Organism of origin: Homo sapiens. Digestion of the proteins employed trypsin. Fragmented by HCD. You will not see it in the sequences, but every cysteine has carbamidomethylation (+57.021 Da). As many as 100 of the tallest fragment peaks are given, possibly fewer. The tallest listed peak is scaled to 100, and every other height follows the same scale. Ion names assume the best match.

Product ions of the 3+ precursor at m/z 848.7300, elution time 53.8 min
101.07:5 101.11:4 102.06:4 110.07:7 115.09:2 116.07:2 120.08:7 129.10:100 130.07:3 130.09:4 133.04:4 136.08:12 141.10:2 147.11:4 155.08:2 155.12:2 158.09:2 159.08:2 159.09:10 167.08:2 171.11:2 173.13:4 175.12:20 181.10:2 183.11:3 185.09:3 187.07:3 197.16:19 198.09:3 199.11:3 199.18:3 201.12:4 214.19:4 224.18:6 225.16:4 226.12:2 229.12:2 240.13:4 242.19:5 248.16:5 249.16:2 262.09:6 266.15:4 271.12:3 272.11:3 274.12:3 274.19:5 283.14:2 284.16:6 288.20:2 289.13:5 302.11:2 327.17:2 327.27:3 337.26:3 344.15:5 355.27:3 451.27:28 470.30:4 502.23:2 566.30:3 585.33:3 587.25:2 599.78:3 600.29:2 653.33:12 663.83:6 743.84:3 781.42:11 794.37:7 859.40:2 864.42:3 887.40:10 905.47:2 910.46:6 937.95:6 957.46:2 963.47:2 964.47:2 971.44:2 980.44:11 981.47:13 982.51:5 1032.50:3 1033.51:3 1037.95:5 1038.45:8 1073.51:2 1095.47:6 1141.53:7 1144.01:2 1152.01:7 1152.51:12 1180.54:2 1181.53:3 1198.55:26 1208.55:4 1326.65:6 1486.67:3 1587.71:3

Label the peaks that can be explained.
y_1 (175.12), y_2 (288.20), y_3 (451.27), y_4 (566.30), y_5 (653.33), y_5(2+) (327.17), y_6 (781.42), y_7 (910.46), y_9 (1141.53), y_10 (1198.55), y_10(2+) (599.78), y_11 (1326.65), y_11(2+) (663.83), y_12 (1486.67), y_12(2+) (743.84), y_13 (1587.71), y_13(2+) (794.37), y_15(2+) (887.40), y_16(2+) (980.44), y_17(2+) (1037.95), y_18(2+) (1095.47), y_19(2+) (1152.01), y_20(2+) (1208.55), b_2 (242.19), b_3 (355.27), b_4 (470.30), b_5 (585.33), b_8 (957.46), y_1-NH3 (158.09), y_8-NH3 (964.47), y_10-H2O (1180.54), y_10-NH3 (1181.53), y_16-H2O(2+) (971.44), b_2-H2O (224.18), b_2-NH3 (225.16), b_3-H2O (337.26), b_5-H2O(2+) (284.16), b_18-H2O(2+) (1038.45), a_1 (101.11), a_2 (214.19), a_3 (327.27), int GE-CO (159.08), int GE (187.07), int LD-CO (201.12), int LD (229.12), int TC (262.09), int DW-CO (274.12), int CK (289.13), int DW (302.11), int LDD (344.15), imm E (102.06), imm C(cam) (133.04), imm Y (136.08), imm W (159.09), y_19(2+) isotope (1152.51)

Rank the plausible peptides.
KILDDWGETCKGCAEKSDYIR
Probability: 99%

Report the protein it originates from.
Mesencephalic astrocyte-derived neurotrophic factor (MANF, P55145), residues 142 to 162.

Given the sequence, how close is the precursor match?
The calculated value is m/z 848.7334, and the resulting error is -4.0 ppm.